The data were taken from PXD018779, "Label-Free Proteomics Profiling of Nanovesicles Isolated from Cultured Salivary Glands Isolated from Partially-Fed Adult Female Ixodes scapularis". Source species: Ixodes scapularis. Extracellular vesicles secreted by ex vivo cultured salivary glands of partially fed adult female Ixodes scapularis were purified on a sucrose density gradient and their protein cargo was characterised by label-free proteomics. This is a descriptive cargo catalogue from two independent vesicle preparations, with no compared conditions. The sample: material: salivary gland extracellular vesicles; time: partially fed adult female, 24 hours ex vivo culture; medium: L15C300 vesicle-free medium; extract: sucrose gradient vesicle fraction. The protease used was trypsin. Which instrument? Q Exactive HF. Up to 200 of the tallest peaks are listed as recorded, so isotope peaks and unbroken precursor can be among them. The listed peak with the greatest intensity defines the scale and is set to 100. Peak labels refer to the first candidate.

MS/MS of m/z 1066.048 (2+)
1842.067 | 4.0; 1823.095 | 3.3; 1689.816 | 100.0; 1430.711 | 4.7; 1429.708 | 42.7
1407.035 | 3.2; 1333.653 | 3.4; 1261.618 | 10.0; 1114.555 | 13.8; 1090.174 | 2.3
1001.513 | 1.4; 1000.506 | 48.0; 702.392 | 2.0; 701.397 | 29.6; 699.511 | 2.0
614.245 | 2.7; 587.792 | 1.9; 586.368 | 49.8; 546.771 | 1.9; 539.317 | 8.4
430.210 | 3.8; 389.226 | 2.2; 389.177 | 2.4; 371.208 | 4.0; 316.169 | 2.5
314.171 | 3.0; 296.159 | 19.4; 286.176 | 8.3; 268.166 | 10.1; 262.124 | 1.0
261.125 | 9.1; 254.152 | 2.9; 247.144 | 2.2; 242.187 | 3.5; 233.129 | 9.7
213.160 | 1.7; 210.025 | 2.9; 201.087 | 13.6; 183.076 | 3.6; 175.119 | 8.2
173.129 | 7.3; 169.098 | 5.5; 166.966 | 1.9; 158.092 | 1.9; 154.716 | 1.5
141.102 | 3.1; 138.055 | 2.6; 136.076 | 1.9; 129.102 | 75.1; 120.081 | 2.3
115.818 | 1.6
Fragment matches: 120.08 (immonium F), 136.08 (immonium Y), 141.10 (int(PA-CO)), 158.09 (y1-NH3), 169.10 (int(PA)), 175.12 (y1), 183.08 (b2-H2O), 201.09 (b2), 213.16 (int(VL)), 233.13 (int(PY-CO)), 242.19 (int(IK)), 261.13 (int(PY)), 286.18 (a3), 296.16 (b3-H2O), 314.17 (b3), 430.21 (int(PAFN)), 539.32 (b5), 586.37 (y5), 614.25 (int(PSDDAQ)), 701.40 (y6), 1000.51 (y9), 1001.51 (y9 iso1), 1114.56 (y10), 1261.62 (y11), 1429.71 (y13), 1430.71 (y13 iso1), 1689.82 (y15)
Match: (+42.01)-ASIKPYPAFNPSDDAQVLR 99%
Elemental formula: C96H147N25O30; Cleavages seen: 11 of 18; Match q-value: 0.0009; Measured neutral mass: 2130.081 Da; Stretches of unproven order: A1-S2, P7-A8, P11-D13, A15-L18